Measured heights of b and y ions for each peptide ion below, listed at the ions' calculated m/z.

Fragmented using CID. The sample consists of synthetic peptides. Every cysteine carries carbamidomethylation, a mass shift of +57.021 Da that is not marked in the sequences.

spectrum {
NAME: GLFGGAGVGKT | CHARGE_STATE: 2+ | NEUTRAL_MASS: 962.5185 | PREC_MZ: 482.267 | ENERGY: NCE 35
171.113 (100) [b2]
248.160 (60) [y2]
305.182 (400) [y3]
318.181 (220) [b3]
323.680 (20) [y8++]
375.203 (120) [b4]
397.214 (999) [y9++]
404.250 (100) [y4]
422.737 (460) [b10++]
432.224 (100) [b5]
453.756 (40) [y10++]
461.272 (220) [y5]
503.261 (200) [b6]
532.309 (60) [y6]
560.283 (60) [b7]
589.330 (180) [y7]
646.352 (500) [y8]
659.351 (360) [b8]
716.373 (100) [b9]
793.420 (440) [y9]
844.468 (519) [b10]
}

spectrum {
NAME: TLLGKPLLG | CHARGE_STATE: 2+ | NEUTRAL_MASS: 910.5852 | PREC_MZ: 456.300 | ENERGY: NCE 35
189.123 (10) [y2]
215.139 (440) [b2]
328.223 (140) [b3]
349.234 (70) [y7++]
385.245 (20) [b4]
399.260 (30) [y4]
405.776 (20) [y8++]
418.784 (160) [b8++]
513.340 (20) [b5]
527.355 (20) [y5]
584.377 (330) [y6]
697.461 (999) [y7]
723.476 (30) [b7]
}

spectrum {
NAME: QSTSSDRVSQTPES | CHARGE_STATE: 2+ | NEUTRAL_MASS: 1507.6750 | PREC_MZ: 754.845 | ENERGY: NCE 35
332.145 (816) [y3]
433.193 (489) [y4]
538.752 (20) [b10++]
553.260 (163) [y10++]
561.251 (61) [y5]
589.276 (82) [b11++]
596.776 (20) [y11++]
606.237 (61) [b6]
637.802 (102) [b12++]
647.299 (61) [y12++]
648.284 (184) [y6]
690.815 (61) [y13++]
702.323 (999) [b13++]
861.406 (204) [b8]
903.453 (102) [y8]
948.438 (102) [b9]
1018.480 (61) [y9]
1076.497 (652) [b10]
1105.512 (61) [y10]
1177.544 (979) [b11]
1192.544 (61) [y11]
1293.592 (61) [y12]
}

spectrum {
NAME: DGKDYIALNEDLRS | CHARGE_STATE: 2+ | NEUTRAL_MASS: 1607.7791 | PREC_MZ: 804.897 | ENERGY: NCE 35
262.151 (20) [y2]
301.151 (30) [b3]
375.235 (330) [y3]
416.178 (140) [b4]
490.262 (70) [y4]
579.241 (130) [b5]
619.305 (80) [y5]
674.325 (70) [b12++]
692.325 (320) [b6]
718.873 (80) [y12++]
733.348 (390) [y6]
747.383 (330) [y13++]
752.376 (330) [b13++]
763.362 (140) [b7]
846.432 (370) [y7]
876.446 (160) [b8]
917.469 (999) [y8]
990.489 (40) [b9]
1030.553 (380) [y9]
1119.532 (70) [b10]
1193.616 (260) [y10]
1234.559 (280) [b11]
1308.643 (230) [y11]
1347.643 (20) [b12]
}

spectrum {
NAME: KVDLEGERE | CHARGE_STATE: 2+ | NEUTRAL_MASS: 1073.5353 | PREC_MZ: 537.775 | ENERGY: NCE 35
228.171 (77) [b2]
228.644 (22) [b4++]
304.162 (110) [y2]
343.198 (209) [b3]
386.198 (22) [b7++]
424.193 (22) [y7++]
433.204 (22) [y3]
456.282 (110) [b4]
464.248 (241) [b8++]
473.727 (252) [y8++]
490.226 (428) [y4]
585.324 (110) [b5]
619.268 (373) [y5]
642.346 (11) [b6]
732.352 (571) [y6]
771.388 (77) [b7]
847.379 (999) [y7]
927.489 (22) [b8]
946.448 (615) [y8]
}

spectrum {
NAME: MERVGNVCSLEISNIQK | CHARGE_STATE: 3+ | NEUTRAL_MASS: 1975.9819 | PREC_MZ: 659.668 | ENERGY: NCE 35
209.099 (31) [b3++]
258.634 (156) [b4++]
261.090 (94) [b2]
275.171 (125) [y2]
287.144 (94) [b5++]
295.169 (62) [y5++]
344.166 (156) [b6++]
388.255 (281) [y3]
393.700 (62) [b7++]
416.232 (125) [y7++]
417.191 (125) [b3]
472.774 (156) [y8++]
473.715 (281) [b8++]
502.298 (468) [y4]
516.260 (125) [b4]
517.231 (281) [b9++]
573.281 (531) [b5]
589.330 (843) [y5]
596.306 (500) [y10++]
638.295 (999) [b11++]
645.840 (281) [y11++]
687.324 (437) [b6]
694.837 (343) [b12++]
702.414 (562) [y6]
731.372 (125) [y13++]
738.353 (375) [b13++]
780.906 (125) [y14++]
786.393 (219) [b7]
795.374 (250) [b14++]
831.457 (500) [y7]
851.916 (125) [b15++]
858.957 (156) [y15++]
915.945 (624) [b16++]
923.478 (62) [y16++]
944.541 (62) [y8]
946.423 (156) [b8]
1031.573 (94) [y9]
1033.455 (468) [b9]
1191.604 (62) [y10]
1275.582 (62) [b11]
}

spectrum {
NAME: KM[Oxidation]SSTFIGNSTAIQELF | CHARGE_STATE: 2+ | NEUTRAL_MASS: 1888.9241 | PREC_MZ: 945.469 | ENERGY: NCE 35
279.170 (20) [y2]
363.170 (20) [b3]
408.213 (50) [y3]
450.202 (20) [b4]
536.271 (200) [y4]
551.249 (60) [b5]
621.295 (30) [b12++]
649.356 (80) [y5]
677.837 (30) [b13++]
698.318 (210) [b6]
720.393 (70) [y6]
741.867 (70) [b14++]
806.388 (579) [b15++]
811.402 (819) [b7]
821.440 (70) [y7]
862.930 (999) [b16++]
868.423 (100) [b8]
908.472 (110) [y8]
982.466 (170) [b9]
1022.515 (40) [y9]
1069.498 (130) [b10]
1079.537 (420) [y10]
1170.546 (150) [b11]
1192.621 (160) [y11]
1241.583 (240) [b12]
1339.689 (90) [y12]
1354.667 (509) [b13]
1440.737 (30) [y13]
1482.726 (150) [b14]
1611.768 (20) [b15]
}

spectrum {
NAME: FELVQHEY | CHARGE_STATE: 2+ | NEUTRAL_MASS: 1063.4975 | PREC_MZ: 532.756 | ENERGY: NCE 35
182.081 (130) [y1]
277.118 (709) [b2]
311.124 (10) [y2]
377.698 (10) [b6++]
390.202 (290) [b3]
394.701 (40) [y6++]
442.219 (390) [b7++]
448.183 (160) [y3]
489.271 (160) [b4]
576.241 (280) [y4]
617.329 (70) [b5]
675.310 (420) [y5]
754.388 (50) [b6]
788.394 (999) [y6]
883.431 (120) [b7]
917.436 (40) [y7]
}

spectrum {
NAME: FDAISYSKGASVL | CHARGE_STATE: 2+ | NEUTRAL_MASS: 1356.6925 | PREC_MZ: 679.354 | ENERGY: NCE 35
231.170 (40) [y2]
263.103 (140) [b2]
318.202 (40) [y3]
334.140 (290) [b3]
446.261 (30) [y5]
447.224 (200) [b4]
512.787 (40) [y10++]
520.756 (20) [b10++]
534.256 (80) [b5]
548.306 (90) [y11++]
564.272 (60) [b11++]
574.356 (110) [y6]
605.819 (320) [y12++]
613.806 (480) [b12++]
661.388 (290) [y7]
697.319 (110) [b6]
784.351 (50) [b7]
824.451 (280) [y8]
911.483 (999) [y9]
912.446 (460) [b8]
969.468 (20) [b9]
1024.567 (140) [y10]
1040.505 (300) [b10]
1095.604 (100) [y11]
1127.537 (220) [b11]
1226.605 (60) [b12]
}

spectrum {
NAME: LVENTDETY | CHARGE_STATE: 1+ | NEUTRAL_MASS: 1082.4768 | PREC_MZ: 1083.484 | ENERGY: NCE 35
456.245 (35) [b4]
557.293 (129) [b5]
628.246 (35) [y5]
672.320 (435) [b6]
742.289 (153) [y6]
801.362 (540) [b7]
871.332 (306) [y7]
902.410 (999) [b8]
970.400 (71) [y8]
}

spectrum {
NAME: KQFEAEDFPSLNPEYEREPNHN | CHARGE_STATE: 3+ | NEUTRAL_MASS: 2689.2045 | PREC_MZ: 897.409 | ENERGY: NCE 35
270.120 (20) [y2]
367.179 (10) [b6++]
384.163 (40) [y3]
404.229 (20) [b3]
481.215 (80) [y4]
498.227 (20) [b8++]
529.736 (20) [y8++]
533.272 (40) [b4]
590.269 (20) [b10++]
594.257 (20) [y9++]
604.309 (50) [b5]
610.258 (30) [y5]
642.784 (280) [y10++]
646.812 (20) [b11++]
699.805 (120) [y11++]
703.833 (60) [b12++]
733.352 (80) [b6]
752.359 (40) [b13++]
756.347 (50) [y12++]
766.359 (90) [y6]
799.863 (60) [y13++]
816.881 (30) [b14++]
848.378 (999) [b7]
921.924 (639) [y15++]
962.934 (40) [b16++]
979.437 (210) [y16++]
995.447 (250) [b8]
1040.984 (160) [b17++]
1043.959 (110) [y17++]
1058.465 (110) [y8]
1079.477 (260) [y18++]
1092.500 (40) [b9]
1105.505 (370) [b18++]
1143.999 (160) [y19++]
1154.032 (40) [b19++]
1179.532 (190) [b10]
1187.508 (30) [y9]
1211.053 (250) [b20++]
1217.533 (549) [y20++]
1279.583 (110) [b21++]
1281.562 (260) [y21++]
1284.560 (270) [y10]
1292.616 (90) [b11]
1398.603 (60) [y11]
1406.659 (170) [b12]
1632.754 (20) [b14]
1695.772 (20) [y14]
1842.841 (20) [y15]
}

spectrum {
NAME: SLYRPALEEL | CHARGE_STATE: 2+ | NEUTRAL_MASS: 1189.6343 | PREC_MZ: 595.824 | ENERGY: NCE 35
201.123 (30) [b2]
261.145 (60) [y2]
364.187 (10) [b3]
390.187 (80) [y3]
465.756 (110) [b8++]
495.766 (50) [y8++]
503.271 (30) [y4]
520.288 (210) [b4]
530.277 (999) [b9++]
671.361 (180) [y6]
688.378 (60) [b6]
801.462 (320) [b7]
827.462 (40) [y7]
930.504 (340) [b8]
990.525 (100) [y8]
1059.547 (120) [b9]
}